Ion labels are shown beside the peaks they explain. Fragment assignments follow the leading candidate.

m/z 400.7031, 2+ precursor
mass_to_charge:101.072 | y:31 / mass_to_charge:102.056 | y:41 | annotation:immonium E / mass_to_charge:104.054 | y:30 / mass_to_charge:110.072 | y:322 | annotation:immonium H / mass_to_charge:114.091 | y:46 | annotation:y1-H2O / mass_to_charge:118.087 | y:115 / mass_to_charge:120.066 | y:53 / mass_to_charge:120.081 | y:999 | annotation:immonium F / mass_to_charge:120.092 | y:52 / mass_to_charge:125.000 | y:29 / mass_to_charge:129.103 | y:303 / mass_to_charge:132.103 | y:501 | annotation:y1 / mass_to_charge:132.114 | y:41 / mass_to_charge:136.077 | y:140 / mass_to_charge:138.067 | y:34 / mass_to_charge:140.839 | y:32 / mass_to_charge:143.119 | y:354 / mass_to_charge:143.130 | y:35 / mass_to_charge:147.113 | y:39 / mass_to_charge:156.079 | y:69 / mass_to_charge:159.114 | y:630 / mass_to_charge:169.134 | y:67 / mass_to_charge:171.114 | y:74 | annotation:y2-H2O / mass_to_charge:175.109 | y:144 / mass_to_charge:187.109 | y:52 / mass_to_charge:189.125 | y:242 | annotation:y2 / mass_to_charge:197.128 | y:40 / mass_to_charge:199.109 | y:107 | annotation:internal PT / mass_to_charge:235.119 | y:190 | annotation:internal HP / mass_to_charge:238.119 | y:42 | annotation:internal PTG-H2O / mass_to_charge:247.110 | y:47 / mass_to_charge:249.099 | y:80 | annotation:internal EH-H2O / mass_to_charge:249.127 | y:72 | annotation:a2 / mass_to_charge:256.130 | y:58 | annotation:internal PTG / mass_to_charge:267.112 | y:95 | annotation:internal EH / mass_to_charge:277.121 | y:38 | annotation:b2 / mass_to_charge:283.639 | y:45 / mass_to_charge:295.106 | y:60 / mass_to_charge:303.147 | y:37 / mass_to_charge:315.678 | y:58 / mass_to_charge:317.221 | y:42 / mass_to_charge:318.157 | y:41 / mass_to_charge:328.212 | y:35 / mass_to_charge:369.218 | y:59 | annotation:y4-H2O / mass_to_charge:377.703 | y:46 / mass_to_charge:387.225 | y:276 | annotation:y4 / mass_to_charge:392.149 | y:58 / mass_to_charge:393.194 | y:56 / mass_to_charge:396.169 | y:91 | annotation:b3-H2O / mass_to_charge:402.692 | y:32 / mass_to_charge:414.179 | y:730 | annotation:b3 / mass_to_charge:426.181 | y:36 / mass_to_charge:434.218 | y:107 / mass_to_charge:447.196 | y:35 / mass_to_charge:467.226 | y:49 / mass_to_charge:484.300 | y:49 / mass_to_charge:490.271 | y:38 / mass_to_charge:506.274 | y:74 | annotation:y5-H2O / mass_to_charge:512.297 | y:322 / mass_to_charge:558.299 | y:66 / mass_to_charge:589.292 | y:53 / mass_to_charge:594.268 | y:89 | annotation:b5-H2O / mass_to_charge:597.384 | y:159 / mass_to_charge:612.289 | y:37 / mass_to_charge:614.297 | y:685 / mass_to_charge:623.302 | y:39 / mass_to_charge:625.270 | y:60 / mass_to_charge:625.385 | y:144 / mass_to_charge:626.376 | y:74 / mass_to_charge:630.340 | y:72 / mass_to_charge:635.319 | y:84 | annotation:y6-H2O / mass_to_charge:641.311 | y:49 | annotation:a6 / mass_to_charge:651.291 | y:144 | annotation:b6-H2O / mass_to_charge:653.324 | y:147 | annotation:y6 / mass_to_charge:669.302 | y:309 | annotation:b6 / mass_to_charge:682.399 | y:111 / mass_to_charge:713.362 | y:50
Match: FEHPTGI
Match probability: 95%
PTMs: none
Theoretical neutral mass: 799.3865 Da
Mass error: +6.5 ppm
Share of listed intensity explained: 50%
Cleavages seen: 5 of 6
Measured neutral mass: 799.392 Da
Peptide ends: one end was not made by the enzyme
Order not shown by the fragments: P4-T5

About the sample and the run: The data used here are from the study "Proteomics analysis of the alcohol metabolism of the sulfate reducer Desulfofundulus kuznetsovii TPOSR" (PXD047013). Source organism: Desulfofundulus sp. TPOSR. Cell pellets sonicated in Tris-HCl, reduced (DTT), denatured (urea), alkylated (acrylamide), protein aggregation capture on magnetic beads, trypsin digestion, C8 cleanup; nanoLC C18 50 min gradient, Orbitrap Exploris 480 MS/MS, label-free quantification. Recorded for this sample: strain: TPOSR (DSM 110707); genome: GCF_011393055.1; material: cells; time: mid-exponential phase. Enzymatic digestion was performed using trypsin. Note that the data were acquired on Orbitrap Exploris 480 with HCD fragmentation.